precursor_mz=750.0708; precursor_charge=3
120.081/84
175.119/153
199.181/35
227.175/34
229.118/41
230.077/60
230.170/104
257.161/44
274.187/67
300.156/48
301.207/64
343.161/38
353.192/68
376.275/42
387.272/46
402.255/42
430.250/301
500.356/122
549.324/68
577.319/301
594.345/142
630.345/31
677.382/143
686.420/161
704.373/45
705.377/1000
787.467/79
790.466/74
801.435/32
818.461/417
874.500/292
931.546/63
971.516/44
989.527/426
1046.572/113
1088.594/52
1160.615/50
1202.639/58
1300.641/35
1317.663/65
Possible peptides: {"(+229.16)-AEFQILDNVDSTGELIVR": 0.99}
PTMs: a TMT 6/10/11-plex tag on the N-terminus | Monoisotopic mass: 2247.1950 Da | Error: -2.0 ppm | Share of listed intensity explained: 94% | Protein's organism: Homo sapiens | Neutral mass: 2247.191 Da | Order taken from the database: G13-E14
Fragment ions: 175.119: y1; 274.187: y2; 387.272: y3; 500.356: y4; 686.420: y6; 787.467: y7; 874.500: y8; 989.527: y9; 1088.594: y10; 1202.639: y11; 1317.663: y12; 301.207: b1; 430.250: b2; 577.319: b3; 705.377: b4; 818.461: b5; 931.546: b6; 1046.572: b7; 1160.615: b8; 257.161: y2-NH3; 971.516: y9-H2O; 1300.641: y12-NH3; 801.435: b5-NH3; 402.255: a2; 549.324: a3; 677.382: a4; 790.466: a5; 199.181: IL-CO internal; 227.175: IL internal; 229.118: LD internal; 230.077: DN internal; 300.156: GEL internal; 343.161: LDN internal; 120.081: imm(F); 230.170: cleaved tag

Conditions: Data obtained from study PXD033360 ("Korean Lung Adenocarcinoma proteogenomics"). Taxon: Homo sapiens. For digestion, trypsin was used. Precursors were fragmented using HCD; instrument: Q Exactive.